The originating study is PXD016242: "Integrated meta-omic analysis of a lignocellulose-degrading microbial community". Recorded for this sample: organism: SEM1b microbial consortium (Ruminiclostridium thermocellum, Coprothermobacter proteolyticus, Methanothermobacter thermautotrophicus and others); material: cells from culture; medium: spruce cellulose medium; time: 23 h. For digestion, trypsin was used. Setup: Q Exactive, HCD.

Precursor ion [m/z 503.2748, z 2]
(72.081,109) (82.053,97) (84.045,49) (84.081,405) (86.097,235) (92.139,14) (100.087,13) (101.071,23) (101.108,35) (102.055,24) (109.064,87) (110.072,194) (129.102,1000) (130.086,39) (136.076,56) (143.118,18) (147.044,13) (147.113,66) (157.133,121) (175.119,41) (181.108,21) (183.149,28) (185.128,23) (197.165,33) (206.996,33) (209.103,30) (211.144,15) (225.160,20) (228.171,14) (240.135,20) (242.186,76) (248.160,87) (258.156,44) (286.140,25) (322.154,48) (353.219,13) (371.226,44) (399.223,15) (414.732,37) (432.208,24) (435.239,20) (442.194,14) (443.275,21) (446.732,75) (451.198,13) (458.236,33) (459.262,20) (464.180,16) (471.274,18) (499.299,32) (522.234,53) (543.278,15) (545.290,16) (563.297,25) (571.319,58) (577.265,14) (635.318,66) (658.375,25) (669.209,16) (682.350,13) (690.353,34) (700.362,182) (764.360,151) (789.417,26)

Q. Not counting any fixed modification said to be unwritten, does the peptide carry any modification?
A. Affirmative: oxidation on M7.

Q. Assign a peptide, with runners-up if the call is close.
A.
#1 LKELAEM[Oxidation]R - 99%

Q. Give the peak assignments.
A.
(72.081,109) [?] (82.053,97) [?] (84.045,49) [E-H2O immonium] (84.081,405) [K-NH3 immonium] (86.097,235) [L/I immonium] (92.139,14) [?] (100.087,13) [?] (101.071,23) [?] (101.108,35) [K immonium] (102.055,24) [E immonium] (109.064,87) [?] (110.072,194) [?] (129.102,1000) [?] (130.086,39) [?] (136.076,56) [?] (143.118,18) [?] (147.044,13) [?] (147.113,66) [?] (157.133,121) [?] (175.119,41) [y(1)] (181.108,21) [?] (183.149,28) [?] (185.128,23) [?] (197.165,33) [?] (206.996,33) [?] (209.103,30) [?] (211.144,15) [?] (225.160,20) [b(2)-NH3] (228.171,14) [?] (240.135,20) [?] (242.186,76) [b(2)] (248.160,87) [?] (258.156,44) [y(2)-CH4SO] (286.140,25) [?] (322.154,48) [y(2)] (353.219,13) [b(3)-H2O] (371.226,44) [b(3)] (399.223,15) [?] (414.732,37) [y(7)-CH4SO++] (432.208,24) [?] (435.239,20) [?] (442.194,14) [?] (443.275,21) [?] (446.732,75) [y(7)++] (451.198,13) [y(3)] (458.236,33) [y(4)-CH4SO] (459.262,20) [?] (464.180,16) [?] (471.274,18) [precursor-CH4SO++] (499.299,32) [?] (522.234,53) [y(4)] (543.278,15) [?] (545.290,16) [?] (563.297,25) [?] (571.319,58) [y(5)-CH4SO] (577.265,14) [?] (635.318,66) [y(5)] (658.375,25) [?] (669.209,16) [?] (682.350,13) [?] (690.353,34) [?] (700.362,182) [y(6)-CH4SO] (764.360,151) [y(6)] (789.417,26) [?]

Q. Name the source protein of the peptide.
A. Glucose-1-phosphate adenylyltransferase, GlgD subunit (Cthe_3167, A3DK83, Acetivibrio thermocellus), residues 17 to 24.

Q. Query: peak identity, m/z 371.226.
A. m/z 371.226 is identified as b(3), representing the first 3 residues (LKE), charge 1+.